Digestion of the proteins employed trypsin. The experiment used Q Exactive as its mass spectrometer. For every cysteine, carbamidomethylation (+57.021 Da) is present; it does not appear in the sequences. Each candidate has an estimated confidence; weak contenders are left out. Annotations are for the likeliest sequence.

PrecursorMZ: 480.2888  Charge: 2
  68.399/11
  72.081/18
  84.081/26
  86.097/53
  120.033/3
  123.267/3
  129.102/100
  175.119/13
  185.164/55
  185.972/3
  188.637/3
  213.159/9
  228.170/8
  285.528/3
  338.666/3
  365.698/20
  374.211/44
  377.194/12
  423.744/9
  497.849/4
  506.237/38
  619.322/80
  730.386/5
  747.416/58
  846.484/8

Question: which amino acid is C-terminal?
R (arginine).

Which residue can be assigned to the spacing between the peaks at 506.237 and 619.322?
Taking the difference yields 113.085, in agreement with leucine or isoleucine (L/I), residue mass 113.084.

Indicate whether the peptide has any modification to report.
No modification to report.

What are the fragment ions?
{"y1 +R": 175.119, "y3 +MA": 377.194, "y4 +E": 506.237, "y5 +L": 619.322, "y6 +K": 747.416, "y6^2": 374.211, "y7 +V": 846.484, "y7^2": 423.744, "b2 +LV": 213.159, "y6-17": 730.386, "y6-17^2": 365.698, "a2": 185.164, "int. VK": 228.170, "immonium V": 72.081, "immonium K-17": 84.081, "immonium L/I": 86.097}

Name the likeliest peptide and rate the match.
1. LVKLEMAR | 99%

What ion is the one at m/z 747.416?
m/z 747.416 corresponds to y6, i.e. the last 6 residues (KLEMAR), charge 1+.

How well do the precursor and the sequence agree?
Taking 480.2890 as the calculated m/z, the error equals -0.3 ppm.

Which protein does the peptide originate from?
Uncharacterized protein (C3747_28g57, A0A2V2XA80, Trypanosoma cruzi), residues 41 to 48 (other genes whose proteins hold it: 2).

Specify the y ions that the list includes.
y1, y3, y4, y5, y6 and y7.